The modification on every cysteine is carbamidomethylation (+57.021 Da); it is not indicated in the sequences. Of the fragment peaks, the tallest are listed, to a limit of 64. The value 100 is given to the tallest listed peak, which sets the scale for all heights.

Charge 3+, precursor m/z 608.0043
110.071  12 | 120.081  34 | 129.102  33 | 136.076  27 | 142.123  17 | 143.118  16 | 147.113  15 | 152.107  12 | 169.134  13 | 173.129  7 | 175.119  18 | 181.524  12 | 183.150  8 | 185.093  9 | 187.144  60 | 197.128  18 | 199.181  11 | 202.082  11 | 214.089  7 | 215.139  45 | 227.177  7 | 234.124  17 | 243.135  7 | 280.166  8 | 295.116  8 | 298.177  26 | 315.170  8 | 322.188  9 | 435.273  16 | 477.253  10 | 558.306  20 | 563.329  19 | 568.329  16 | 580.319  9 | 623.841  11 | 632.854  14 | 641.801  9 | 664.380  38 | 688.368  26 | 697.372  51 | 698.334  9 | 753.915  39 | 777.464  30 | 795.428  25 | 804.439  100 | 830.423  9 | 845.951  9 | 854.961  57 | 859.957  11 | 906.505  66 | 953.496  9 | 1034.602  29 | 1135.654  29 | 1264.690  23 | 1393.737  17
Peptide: LTTLEETKELTQIFR
Confidence in the match: 0.99
Lower-ranked matches: none
PTMs: none; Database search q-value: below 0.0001; Source protein: Calcium-dependent protein kinase 1 (CDPK3, A0A125YQG4); Residues: 377-391; Observed mass: 1820.991 Da; Order not fixed by the main ion series: none
Ion assignments: y13^2 (804.44) | y7 (906.51) | a2 (187.14) | y14^2 (854.96) | y11^2 (697.37) | b2 (215.14) | y12^2 (753.92) | y5 (664.38) | imm. F (120.08) | y6 (777.46) | y9 (1135.65) | y8 (1034.60) | b3-H2O (298.18) | y11-H2O^2 (688.37) | y13-H2O^2 (795.43) | y10 (1264.69) | y4 (563.33) | b2-H2O (197.13) | y1 (175.12) | y11 (1393.74) | y3 (435.27) | y9^2 (568.33) | y10^2 (632.85) | y10-H2O^2 (623.84) | y14-H2O^2 (845.95) | y2 (322.19) | LE internal (243.14)

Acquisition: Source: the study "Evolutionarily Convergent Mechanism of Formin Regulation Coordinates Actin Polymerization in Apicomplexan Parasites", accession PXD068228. This sample is of Toxoplasma gondii ME49 origin. Conditions of this sample: strain: ME49; extract: in-gel tryptic digest. Proteins were proteolysed with trypsin. The instrument in this experiment was Orbitrap Eclipse.